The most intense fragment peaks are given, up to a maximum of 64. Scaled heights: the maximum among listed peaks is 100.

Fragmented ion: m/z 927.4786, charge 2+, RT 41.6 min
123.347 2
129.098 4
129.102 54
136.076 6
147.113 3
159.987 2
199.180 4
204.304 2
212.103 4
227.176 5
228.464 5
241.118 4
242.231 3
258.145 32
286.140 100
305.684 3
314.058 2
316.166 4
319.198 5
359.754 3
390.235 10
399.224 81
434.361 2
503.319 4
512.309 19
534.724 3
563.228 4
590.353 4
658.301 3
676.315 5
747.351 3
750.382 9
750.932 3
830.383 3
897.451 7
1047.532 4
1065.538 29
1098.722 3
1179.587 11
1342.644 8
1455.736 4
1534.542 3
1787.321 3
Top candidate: (+57.02)-VELLYNPAFC(+57.02)SLATAK
Conf.: 70%
Identified fragments:
a1 129.102
imm(Y) 136.076
y1 147.113
int LL-CO 199.180
int NP 212.103
int LL 227.176
a2 258.145
b2 286.140
int PAF 316.166
y3 319.198
y4 390.235
b3 399.224
y5 503.319
b4 512.309
int PAFC(+57.02)S 563.228
y6 590.353
int PAFC(+57.02)SL 676.315
y7 750.382
y8 897.451
y10-H2O 1047.532
y10 1065.538
y11 1179.587
y12 1342.644
y13 1455.736

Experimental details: Organism: Homo sapiens. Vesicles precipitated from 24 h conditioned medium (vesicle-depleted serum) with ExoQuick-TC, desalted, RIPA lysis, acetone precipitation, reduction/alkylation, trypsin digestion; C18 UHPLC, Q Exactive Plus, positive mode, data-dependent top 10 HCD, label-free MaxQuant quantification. Experimental condition: strain: TC-71; material: extracellular vesicles from cell culture medium; health: Ewing sarcoma; medium: IMDM with 10% vesicle-depleted fetal bovine serum; time: 24 h conditioning; extract: RIPA lysate, tryptic digest. Peptides were produced with trypsin as the protease.